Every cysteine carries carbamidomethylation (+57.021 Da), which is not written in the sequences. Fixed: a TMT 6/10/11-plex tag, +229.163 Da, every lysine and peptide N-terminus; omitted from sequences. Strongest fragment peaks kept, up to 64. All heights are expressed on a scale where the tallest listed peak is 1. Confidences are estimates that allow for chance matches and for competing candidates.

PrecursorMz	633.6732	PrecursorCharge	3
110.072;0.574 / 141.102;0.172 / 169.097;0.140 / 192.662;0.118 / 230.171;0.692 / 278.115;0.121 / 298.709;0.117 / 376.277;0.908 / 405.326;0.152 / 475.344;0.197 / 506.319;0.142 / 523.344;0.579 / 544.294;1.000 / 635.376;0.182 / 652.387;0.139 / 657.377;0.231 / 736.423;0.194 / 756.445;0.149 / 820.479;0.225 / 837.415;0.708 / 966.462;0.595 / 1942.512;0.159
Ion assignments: y_1 at 376.277 | y_2 at 523.344 | y_3 at 652.387 | y_5 at 820.479 | b_2 at 506.319 | b_5 at 837.415 | b_6 at 966.462 | PA-CO internal at 141.102 | PA internal at 169.097 | cleaved tag at 230.171
Rank 1: LYSEDELPAEFK, 99%
Formula: C82[13C]8H137N15[15N]2O27; Calculated mass: 1898.0079 Da; Precursor mass error: -5.3 ppm; Explained intensity: 57%; Bond coverage: 7 of 11; Source protein: Cilia- and flagella-associated protein 20 (cfap20, Q6PBJ2); Neutral mass: 1897.998 Da; Stretches of unproven order: L1-Y2, S3-D5, P8-A9
Likely co-fragmented peptide: AGADIVGVNCHFDPLTCVK, charge 4, m/z 633.58; its peaks: y_2 at 475.344 | b_4 at 544.294 | y_3 at 635.376 | b_5 at 657.377 | y_4 at 736.423 | b_6 at 756.445

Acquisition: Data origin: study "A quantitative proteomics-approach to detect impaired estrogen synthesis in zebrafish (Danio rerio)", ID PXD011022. The analysed material came from Danio rerio. Recorded for this sample: material: testis; time: 21 days exposure. The protease here was trypsin. Spectrometer: Q Exactive.